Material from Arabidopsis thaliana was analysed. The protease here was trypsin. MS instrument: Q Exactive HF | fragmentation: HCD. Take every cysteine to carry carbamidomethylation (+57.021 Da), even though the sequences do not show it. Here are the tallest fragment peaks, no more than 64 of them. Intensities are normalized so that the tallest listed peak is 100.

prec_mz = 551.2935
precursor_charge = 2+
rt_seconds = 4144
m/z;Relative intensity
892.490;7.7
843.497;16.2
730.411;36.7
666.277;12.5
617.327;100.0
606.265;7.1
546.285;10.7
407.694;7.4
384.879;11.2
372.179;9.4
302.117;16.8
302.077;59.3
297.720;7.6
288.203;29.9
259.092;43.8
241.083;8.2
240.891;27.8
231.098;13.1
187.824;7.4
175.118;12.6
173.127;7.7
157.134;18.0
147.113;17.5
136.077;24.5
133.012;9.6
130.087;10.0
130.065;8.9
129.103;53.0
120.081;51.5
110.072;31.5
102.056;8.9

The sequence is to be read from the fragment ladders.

Precursor neutral mass is 1100.572 Da (m/z 551.2935, charge state 2+).

y ladder as read from the C-terminus, with water plus a proton (19.018) as the base:
y1 175.118: +156.100 = R
y2 288.203: +113.085 = L/I
y4 546.285: +258.082 = a gap consistent with E + E
y5 617.327: +71.042 = A
y6 730.411: +113.084 = L/I
y7 843.497: +113.086 = L/I
The last y ion falls 258.08 short of MH+, which corresponds to a gap consistent with E + E

For the b series, read from the N-terminus and start from a proton (1.007):
b2 259.092: +258.085 = a gap consistent with E + E
b3 372.179: +113.087 = L/I

These singly charged ions give only part of the sequence: {258.085}LLA{258.082}LR. Mass does not tell L from I, so L stands for either.

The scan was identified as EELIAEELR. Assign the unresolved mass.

258.085 = EE (calculated 258.085)
258.082 = EE (calculated 258.085)
Peptide mass: 1100.571 Da (calculated).

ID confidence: 99%
Peak assignments:
| m/z | ion |
|---|---|
| 102.06 | a1 |
| 175.12 | y1 |
| 231.10 | a2 |
| 241.08 | b2-H2O |
| 259.09 | b2 |
| 288.20 | y2 |
| 372.18 | b3 |
| 546.29 | y4 |
| 617.33 | y5 |
| 730.41 | y6 |
| 843.50 | y7 |